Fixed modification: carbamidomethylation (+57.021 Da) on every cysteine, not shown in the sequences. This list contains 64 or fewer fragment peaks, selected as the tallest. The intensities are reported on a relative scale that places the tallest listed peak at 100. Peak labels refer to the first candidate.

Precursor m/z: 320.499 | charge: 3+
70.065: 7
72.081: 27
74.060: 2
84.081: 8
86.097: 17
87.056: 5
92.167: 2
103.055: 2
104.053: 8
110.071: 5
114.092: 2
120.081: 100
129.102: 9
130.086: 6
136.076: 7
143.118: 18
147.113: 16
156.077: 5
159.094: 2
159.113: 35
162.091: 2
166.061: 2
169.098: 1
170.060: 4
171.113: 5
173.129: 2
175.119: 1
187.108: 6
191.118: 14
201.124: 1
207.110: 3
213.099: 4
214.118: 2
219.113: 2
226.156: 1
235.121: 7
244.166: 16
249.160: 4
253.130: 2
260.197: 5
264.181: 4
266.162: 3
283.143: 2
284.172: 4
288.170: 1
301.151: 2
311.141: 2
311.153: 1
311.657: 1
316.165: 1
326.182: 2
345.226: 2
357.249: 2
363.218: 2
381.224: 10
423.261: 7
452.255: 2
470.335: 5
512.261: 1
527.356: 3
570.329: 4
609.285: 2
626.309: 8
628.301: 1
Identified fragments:
147.113  y1 +K
74.060  y1++
284.172  y2 +H
381.224  y3 +P
191.118  y3++
512.261  y4 +M
626.309  y5 +N
129.102  y1-H2O
130.086  y1-NH3
266.162  y2-H2O
609.285  y5-NH3
316.165  b3-H2O
207.110  a2
159.113  int SV-CO
169.098  int SV-H2O
187.108  int SV
214.118  int VN
235.121  int PH
301.151  int SVN
70.065  immonium P
72.081  immonium V
84.081  immonium K-NH3
87.056  immonium N
104.053  immonium M
110.071  immonium H
120.081  immonium F
Sequences that fit:
  FSVNMPHK | 99%
Mods: none | Chemical formula: C43H66N12O11S | Calculated monoisotopic mass: 958.4695 Da | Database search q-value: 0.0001 | Measured neutral mass: 958.475 Da | Residues the ladder does not order: F1-V3

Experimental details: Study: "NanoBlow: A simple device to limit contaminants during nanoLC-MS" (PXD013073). Species sampled: Mus musculus. Sample details: material: brain tryptic digest; dose: 100 ng peptide injected. The protein sample was treated with trypsin for digestion. Measured on Q Exactive (HCD).